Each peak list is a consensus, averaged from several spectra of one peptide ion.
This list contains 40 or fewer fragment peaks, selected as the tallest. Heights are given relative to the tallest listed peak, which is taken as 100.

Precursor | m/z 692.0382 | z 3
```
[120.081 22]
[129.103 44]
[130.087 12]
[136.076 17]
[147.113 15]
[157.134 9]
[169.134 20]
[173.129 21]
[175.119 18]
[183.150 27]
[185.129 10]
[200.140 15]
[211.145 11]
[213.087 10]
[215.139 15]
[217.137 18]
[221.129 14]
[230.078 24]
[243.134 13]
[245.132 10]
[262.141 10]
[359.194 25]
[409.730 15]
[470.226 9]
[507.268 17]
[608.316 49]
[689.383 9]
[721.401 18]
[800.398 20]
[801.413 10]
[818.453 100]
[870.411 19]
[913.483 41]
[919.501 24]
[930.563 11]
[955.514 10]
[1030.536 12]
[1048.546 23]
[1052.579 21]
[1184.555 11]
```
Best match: LMAKPDGSIIETPITANFR
Conf.: 99%
PTMs: none
Chemical formula: C92H152N24O28S
From protein: DNA-directed RNA polymerase subunit beta' (rpoC, P0A8T7)
Location: 746-764
Order taken from the database: L1-M2, A3-S8, A16-F18
Assigned peaks: 818.453 y7; 608.316 y5; 913.483 b9; 183.150 int. PI-CO; 919.501 y8; 1048.546 y9; 120.081 immonium F; 800.398 b8; 721.401 y6; 217.137 a2; 175.119 y1; 507.268 y4; 409.730 y7++; 200.140 int. AK; 215.139 int. IT; 243.134 int. IE; 1030.536 y9-H2O; 211.145 int. PI; 245.132 b2; 801.413 b8 iso1; 213.087 int. PD; 470.226 int. PDGSI

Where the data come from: The analysed material came from Escherichia coli. Spectra were acquired by HCD fragmentation.